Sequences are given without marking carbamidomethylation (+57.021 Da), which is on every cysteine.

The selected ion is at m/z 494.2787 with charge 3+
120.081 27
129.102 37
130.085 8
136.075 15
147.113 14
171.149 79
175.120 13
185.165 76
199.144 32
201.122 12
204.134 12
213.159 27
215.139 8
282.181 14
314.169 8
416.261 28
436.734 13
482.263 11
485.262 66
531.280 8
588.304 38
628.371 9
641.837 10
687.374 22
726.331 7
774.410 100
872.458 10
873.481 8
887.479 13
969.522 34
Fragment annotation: 147.113 = y(1) +K | 204.134 = y(2) +G | 872.458 = y(7) | 436.734 = y(7)²⁺ | 969.522 = y(8) +P | 485.262 = y(8)²⁺ | 641.837 = y(11)²⁺ +VVD | 199.144 = b(2) +VV | 129.102 = y(1)-H2O | 130.085 = y(1)-NH3 | 171.149 = a(2) | 314.169 = internal VVD
Candidate peptides: {"VVVVDPPKEWQGK": "probable, 90%"}
Precursor mass error: +3.8 ppm
Explained intensity: 43%
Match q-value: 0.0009
From protein: alpha-glucosidase (ASPBRDRAFT_130580, A0A1L9UCF5)
Residues the ladder does not order: V3-D5, P7-Q11

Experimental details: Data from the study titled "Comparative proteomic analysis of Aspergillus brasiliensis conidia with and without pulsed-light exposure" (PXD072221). The sample comes from Aspergillus brasiliensis CBS 101740. Sample details: strain: CBS 101740; material: conidia; treatment: untreated control; dose: 0 J/cm2. The proteins had been digested by trypsin. The spectra were recorded on Q Exactive HF.